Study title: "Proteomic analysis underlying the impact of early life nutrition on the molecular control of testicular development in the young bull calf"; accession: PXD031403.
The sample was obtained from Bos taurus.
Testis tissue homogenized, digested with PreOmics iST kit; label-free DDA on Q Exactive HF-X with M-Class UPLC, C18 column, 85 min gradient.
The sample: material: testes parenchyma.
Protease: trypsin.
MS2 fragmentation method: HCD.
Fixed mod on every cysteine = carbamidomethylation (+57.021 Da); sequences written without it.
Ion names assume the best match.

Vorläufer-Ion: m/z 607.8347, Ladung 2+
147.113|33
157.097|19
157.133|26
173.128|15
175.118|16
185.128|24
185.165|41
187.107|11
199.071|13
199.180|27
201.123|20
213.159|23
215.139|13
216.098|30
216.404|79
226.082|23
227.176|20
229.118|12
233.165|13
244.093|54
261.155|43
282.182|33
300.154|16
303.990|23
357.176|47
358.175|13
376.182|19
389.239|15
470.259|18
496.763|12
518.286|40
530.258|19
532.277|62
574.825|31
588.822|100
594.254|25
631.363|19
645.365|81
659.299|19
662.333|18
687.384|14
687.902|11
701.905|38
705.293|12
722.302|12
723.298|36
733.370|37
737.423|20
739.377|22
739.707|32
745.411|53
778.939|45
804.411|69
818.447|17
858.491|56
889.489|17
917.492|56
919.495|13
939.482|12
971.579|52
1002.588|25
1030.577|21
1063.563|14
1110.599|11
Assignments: 147.113 [y1], 389.239 [y3], 631.363 [y5], 745.411 [y6], 858.491 [y7], 971.579 [y8], 244.093 [b2], 357.176 [b3], 470.259 [b4], 226.082 [b2-H2O], 216.098 [a2]
Assignment: NELLNEILEK
Assignment confidence: firm, 99%
Molecular formula: C53H91N13O19; Calculated monoisotopic mass: 1213.6554 Da; Precursor error: -0.5 ppm; Observed mass: 1213.655 Da; Residues whose order the peaks leave open: N1-E2, E6-I7, L8-E9